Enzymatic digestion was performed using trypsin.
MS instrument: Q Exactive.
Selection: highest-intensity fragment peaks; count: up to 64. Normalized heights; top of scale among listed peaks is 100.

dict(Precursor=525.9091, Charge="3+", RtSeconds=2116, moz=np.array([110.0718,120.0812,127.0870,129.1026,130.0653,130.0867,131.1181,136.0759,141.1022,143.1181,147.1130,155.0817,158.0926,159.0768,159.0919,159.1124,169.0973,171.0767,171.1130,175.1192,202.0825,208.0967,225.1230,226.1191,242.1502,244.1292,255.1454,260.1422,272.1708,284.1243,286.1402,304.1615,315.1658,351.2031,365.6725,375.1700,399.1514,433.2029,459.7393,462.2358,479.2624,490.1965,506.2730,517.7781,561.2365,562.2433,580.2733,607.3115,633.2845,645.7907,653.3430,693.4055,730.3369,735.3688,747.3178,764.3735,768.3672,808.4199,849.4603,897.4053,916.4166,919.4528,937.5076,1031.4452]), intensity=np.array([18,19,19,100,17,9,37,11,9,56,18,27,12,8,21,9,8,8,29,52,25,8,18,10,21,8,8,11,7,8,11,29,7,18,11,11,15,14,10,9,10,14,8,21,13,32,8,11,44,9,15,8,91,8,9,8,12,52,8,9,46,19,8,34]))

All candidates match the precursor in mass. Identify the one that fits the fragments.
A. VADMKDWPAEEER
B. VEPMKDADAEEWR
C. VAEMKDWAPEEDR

Selected: A, VADMKDWPAEEER. The counts of b and y ions that match are 13 for A, 1 for B and 2 for C.

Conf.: firm
Fragment annotation: 175.1192 y1; 304.1615 y2; 433.2029 y3; 562.2433 y4; 633.2845 y5; 730.3369 y6; 365.6725 y6++; 916.4166 y7; 1031.4452 y8; 580.2733 y9++; 645.7907 y10++; 171.1130 b2; 286.1402 b3; 158.0926 y1-NH3; 143.1181 a2; 141.1022 internal PA-CO; 169.0973 internal PA; 244.1292 internal KD; 260.1422 internal MK; 375.1700 internal DMK; 490.1965 internal DMKD; 159.0919 imm(W)